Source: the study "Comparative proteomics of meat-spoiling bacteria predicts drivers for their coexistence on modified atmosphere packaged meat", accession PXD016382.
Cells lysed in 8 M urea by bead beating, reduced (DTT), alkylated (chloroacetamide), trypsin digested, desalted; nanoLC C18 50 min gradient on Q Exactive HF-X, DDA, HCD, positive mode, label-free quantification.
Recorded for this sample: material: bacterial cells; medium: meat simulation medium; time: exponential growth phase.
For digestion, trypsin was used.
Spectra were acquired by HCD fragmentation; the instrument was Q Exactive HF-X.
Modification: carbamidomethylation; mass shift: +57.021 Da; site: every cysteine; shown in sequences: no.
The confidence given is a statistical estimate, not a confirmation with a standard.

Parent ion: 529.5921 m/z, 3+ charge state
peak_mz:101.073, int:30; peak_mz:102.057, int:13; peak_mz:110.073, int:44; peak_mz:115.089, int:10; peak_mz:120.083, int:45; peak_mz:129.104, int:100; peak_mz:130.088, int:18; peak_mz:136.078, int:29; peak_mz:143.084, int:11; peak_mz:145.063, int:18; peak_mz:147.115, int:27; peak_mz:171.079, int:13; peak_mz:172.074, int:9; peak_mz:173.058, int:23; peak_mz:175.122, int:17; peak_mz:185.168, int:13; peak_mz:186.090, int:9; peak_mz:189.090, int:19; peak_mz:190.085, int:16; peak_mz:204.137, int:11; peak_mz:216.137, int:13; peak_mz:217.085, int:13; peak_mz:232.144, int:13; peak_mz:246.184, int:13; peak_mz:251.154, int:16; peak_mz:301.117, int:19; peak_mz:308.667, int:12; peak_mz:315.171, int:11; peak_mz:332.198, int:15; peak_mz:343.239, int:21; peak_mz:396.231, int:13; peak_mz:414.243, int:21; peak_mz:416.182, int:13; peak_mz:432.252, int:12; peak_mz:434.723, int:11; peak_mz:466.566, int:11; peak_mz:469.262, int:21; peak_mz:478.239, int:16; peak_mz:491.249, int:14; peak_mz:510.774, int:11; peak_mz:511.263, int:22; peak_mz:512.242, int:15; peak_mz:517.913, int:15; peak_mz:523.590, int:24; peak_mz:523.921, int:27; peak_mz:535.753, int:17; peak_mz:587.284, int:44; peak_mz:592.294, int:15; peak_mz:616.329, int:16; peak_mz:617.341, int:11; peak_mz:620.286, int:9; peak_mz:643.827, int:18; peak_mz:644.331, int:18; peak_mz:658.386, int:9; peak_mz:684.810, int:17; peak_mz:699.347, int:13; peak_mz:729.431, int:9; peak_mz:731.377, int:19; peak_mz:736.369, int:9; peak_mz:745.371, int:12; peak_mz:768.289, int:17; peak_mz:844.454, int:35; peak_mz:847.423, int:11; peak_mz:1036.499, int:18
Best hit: DGQIHYQEFHQGK
Reliability: 99%
Formula: C70H99N21O22 | Calculated monoisotopic mass: 1585.7274 Da | Share of listed intensity explained: 55% | Cleavages seen: 11 of 12 | From protein: DNA gyrase subunit B (gyrB, A0AAW8RA03) | Taxon: Carnobacterium divergens | Order taken from the database: Y6-Q7
Matched peaks:
peak_mz:101.073, int:30, assignment:immonium Q; peak_mz:102.057, int:13, assignment:immonium E; peak_mz:110.073, int:44, assignment:immonium H; peak_mz:115.089, int:10, assignment:unknown; peak_mz:120.083, int:45, assignment:immonium F; peak_mz:129.104, int:100, assignment:y1-H2O; peak_mz:130.088, int:18, assignment:y1-NH3; peak_mz:136.078, int:29, assignment:immonium Y; peak_mz:143.084, int:11, assignment:unknown; peak_mz:145.063, int:18, assignment:a2; peak_mz:147.115, int:27, assignment:y1; peak_mz:171.079, int:13, assignment:unknown; peak_mz:172.074, int:9, assignment:unknown; peak_mz:173.058, int:23, assignment:b2; peak_mz:175.122, int:17, assignment:unknown; peak_mz:185.168, int:13, assignment:unknown; peak_mz:186.090, int:9, assignment:unknown; peak_mz:189.090, int:19, assignment:unknown; peak_mz:190.085, int:16, assignment:unknown; peak_mz:204.137, int:11, assignment:y2; peak_mz:216.137, int:13, assignment:unknown; peak_mz:217.085, int:13, assignment:unknown; peak_mz:232.144, int:13, assignment:unknown; peak_mz:246.184, int:13, assignment:unknown; peak_mz:251.154, int:16, assignment:unknown; peak_mz:301.117, int:19, assignment:b3; peak_mz:308.667, int:12, assignment:y5++; peak_mz:315.171, int:11, assignment:y3-NH3; peak_mz:332.198, int:15, assignment:y3; peak_mz:343.239, int:21, assignment:unknown; peak_mz:396.231, int:13, assignment:unknown; peak_mz:414.243, int:21, assignment:unknown; peak_mz:416.182, int:13, assignment:unknown; peak_mz:432.252, int:12, assignment:unknown; peak_mz:434.723, int:11, assignment:unknown; peak_mz:466.566, int:11, assignment:unknown; peak_mz:469.262, int:21, assignment:y4; peak_mz:478.239, int:16, assignment:unknown; peak_mz:491.249, int:14, assignment:y12+++; peak_mz:510.774, int:11, assignment:unknown; peak_mz:511.263, int:22, assignment:unknown; peak_mz:512.242, int:15, assignment:unknown; peak_mz:517.913, int:15, assignment:unknown; peak_mz:523.590, int:24, assignment:prec-H2O+++; peak_mz:523.921, int:27, assignment:prec-H2O+++ isotope; peak_mz:535.753, int:17, assignment:unknown; peak_mz:587.284, int:44, assignment:y9++; peak_mz:592.294, int:15, assignment:unknown; peak_mz:616.329, int:16, assignment:y5; peak_mz:617.341, int:11, assignment:unknown; peak_mz:620.286, int:9, assignment:unknown; peak_mz:643.827, int:18, assignment:y10++; peak_mz:644.331, int:18, assignment:y10++ isotope; peak_mz:658.386, int:9, assignment:unknown; peak_mz:684.810, int:17, assignment:unknown; peak_mz:699.347, int:13, assignment:y11-NH3++; peak_mz:729.431, int:9, assignment:unknown; peak_mz:731.377, int:19, assignment:unknown; peak_mz:736.369, int:9, assignment:y12++; peak_mz:745.371, int:12, assignment:y6; peak_mz:768.289, int:17, assignment:unknown; peak_mz:844.454, int:35, assignment:unknown; peak_mz:847.423, int:11, assignment:unknown; peak_mz:1036.499, int:18, assignment:y8